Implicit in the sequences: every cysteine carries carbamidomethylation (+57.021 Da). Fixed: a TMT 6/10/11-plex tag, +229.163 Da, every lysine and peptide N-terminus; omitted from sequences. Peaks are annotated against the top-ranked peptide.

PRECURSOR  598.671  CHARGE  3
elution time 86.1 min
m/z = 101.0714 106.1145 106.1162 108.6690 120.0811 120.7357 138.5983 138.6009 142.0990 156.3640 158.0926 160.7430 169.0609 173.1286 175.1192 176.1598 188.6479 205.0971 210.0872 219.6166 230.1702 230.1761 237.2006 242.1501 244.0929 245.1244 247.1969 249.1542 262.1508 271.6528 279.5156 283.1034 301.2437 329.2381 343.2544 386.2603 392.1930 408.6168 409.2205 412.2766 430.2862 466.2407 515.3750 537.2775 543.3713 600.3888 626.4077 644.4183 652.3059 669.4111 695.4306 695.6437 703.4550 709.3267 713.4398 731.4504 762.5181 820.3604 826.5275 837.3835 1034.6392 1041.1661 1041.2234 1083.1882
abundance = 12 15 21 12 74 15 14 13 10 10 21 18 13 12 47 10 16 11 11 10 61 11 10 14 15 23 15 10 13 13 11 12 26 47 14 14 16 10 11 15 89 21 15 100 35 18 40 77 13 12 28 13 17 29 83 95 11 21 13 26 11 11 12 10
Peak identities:
- y1 +R, 175.1192
- y2 +S, 262.1508
- y3 +F, 409.2205
- y4 +G, 466.2407
- y5 +A, 537.2775
- y6 +D, 652.3059
- y7 +G, 709.3267
- y8 +Q, 837.3835
- b1 +V, 329.2381
- b2 +T, 430.2862
- b3 +L, 543.3713
- b4 +T, 644.4183
- b5 +S, 731.4504
- y1-NH3, 158.0926
- y2-NH3, 245.1244
- y3-NH3, 392.1930
- y8-NH3, 820.3604
- b2-H2O, 412.2766
- b4-H2O, 626.4077
- b5-H2O, 713.4398
- b6-H2O, 826.5275
- a1, 301.2437
- a3, 515.3750
- a5, 703.4550
- int GF, 205.0971
- int IQ, 242.1501
- int GDA, 244.0929
- imm. Q, 101.0714
- imm. F, 120.0811
- intact tag, 230.1702
Plausible peptides:
1. VTLTSIIQGDAGFSR: 99%
Molecular formula: C76[13C]4H133N20[15N]O25
Monoisotopic mass: 1792.9886 Da
Share of listed intensity explained: 71%
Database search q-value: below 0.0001
Species: Drosophila melanogaster
Neutral mass: 1792.991 Da

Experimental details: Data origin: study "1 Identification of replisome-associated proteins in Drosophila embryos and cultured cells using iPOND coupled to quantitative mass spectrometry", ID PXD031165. The origin of the sample is Drosophila melanogaster. Recorded for this sample: material: whole embryos; time: 3-5 h after egg laying (post-MZT); extract: iPOND streptavidin pull-down of EdU-labelled nascent chromatin; multiplexed conditions: EdU pulse and thymidine chase replicates. Cleaved with trypsin. Fragmentation by HCD.